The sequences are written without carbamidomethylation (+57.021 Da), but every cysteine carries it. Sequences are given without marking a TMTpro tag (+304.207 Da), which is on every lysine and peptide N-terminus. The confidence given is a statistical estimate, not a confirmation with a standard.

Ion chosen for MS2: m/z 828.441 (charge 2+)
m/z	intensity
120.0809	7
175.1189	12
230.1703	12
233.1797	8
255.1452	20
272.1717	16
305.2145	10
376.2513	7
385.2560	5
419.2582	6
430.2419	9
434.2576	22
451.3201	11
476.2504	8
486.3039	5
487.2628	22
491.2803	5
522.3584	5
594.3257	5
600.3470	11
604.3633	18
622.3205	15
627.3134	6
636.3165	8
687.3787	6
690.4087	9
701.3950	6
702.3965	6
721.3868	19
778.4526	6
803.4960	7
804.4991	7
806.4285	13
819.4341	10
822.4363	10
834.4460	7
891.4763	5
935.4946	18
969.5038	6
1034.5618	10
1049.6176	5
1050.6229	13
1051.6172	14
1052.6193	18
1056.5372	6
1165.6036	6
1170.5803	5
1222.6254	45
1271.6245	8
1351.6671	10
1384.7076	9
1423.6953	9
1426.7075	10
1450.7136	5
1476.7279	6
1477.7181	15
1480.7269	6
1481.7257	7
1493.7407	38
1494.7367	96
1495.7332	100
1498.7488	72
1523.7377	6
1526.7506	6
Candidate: EGMVTFSNTLPR (confidence 99%)
Chemical formula: C66[13C]7H119N17[15N]2O22S; Cleavages seen: 11 of 11; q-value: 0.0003; From protein: Phospholipid phosphatase-related protein type 3 (Plppr3, Q7TPB0); Protein positions: 366-377; Protein's organism: Mus musculus; Measured neutral mass: 1654.867 Da
Peak labels: immonium F at 120.08, y1 at 175.12, y2-17 at 255.15, y2 at 272.17, cleaved tag at 305.21, y3 at 385.26, b1 at 434.26, y4 at 486.30, b2 at 491.28, a3 at 594.33, y5 at 600.35, b3 at 622.32, y6 at 687.38, b4 at 721.39, prec-18^2+ at 819.43, b5 at 822.44, y7 at 834.45, y8 at 935.49, b6 at 969.50, y9 at 1034.56, b7 at 1056.54, y10 at 1165.60, b8 at 1170.58, y11 at 1222.63, b9 at 1271.62, b10 at 1384.71

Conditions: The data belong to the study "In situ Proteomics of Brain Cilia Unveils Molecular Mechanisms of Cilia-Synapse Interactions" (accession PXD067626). In terms of species, the sample is from Mus musculus. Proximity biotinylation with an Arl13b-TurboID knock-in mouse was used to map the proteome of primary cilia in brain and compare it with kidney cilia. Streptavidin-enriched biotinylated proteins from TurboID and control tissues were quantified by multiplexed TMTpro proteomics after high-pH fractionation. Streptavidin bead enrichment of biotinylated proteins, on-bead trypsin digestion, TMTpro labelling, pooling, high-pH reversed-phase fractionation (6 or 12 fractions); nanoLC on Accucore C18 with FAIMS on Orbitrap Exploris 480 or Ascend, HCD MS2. Recorded for this sample: extract: streptavidin-enriched biotinylated proteins; fraction: fraction 7. Protease: trypsin. These are HCD spectra.